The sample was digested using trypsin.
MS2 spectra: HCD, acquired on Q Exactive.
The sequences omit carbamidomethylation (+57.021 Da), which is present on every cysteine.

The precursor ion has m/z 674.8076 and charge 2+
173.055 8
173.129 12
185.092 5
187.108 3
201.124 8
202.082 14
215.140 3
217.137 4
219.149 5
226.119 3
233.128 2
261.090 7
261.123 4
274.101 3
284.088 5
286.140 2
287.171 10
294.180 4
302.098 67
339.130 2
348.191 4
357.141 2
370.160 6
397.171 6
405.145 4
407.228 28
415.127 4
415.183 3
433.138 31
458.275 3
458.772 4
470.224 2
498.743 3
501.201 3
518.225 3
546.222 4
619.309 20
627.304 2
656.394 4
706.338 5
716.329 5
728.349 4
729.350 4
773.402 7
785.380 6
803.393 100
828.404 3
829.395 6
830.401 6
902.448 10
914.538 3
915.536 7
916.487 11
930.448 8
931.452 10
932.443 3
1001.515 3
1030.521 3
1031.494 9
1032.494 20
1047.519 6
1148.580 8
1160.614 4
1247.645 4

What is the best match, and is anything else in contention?
DGEMIPSPDPYK
Confidence: confident

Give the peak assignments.
407.228: y3, 619.309: y5, 706.338: y6, 803.393: y7, 1047.519: y9, 173.055: b2, 302.098: b3, 433.138: b4, 546.222: b5, 785.380: y7-H2O, 284.088: b3-H2O, 415.127: b4-H2O, 274.101: a3, 405.145: a4, 518.225: a5, 185.092: internal PS, 233.128: internal PY-CO, 261.090: internal EM, 261.123: internal PY, 397.171: internal PSPD

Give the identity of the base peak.
m/z 803.393 represents y7, namely the last 7 residues (PSPDPYK), charge 1+.

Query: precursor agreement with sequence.
theoretical_mz=674.8081; error=-0.8 ppm.

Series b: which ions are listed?
b2, b3, b4 and b5.

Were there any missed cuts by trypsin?
No missed cleavages.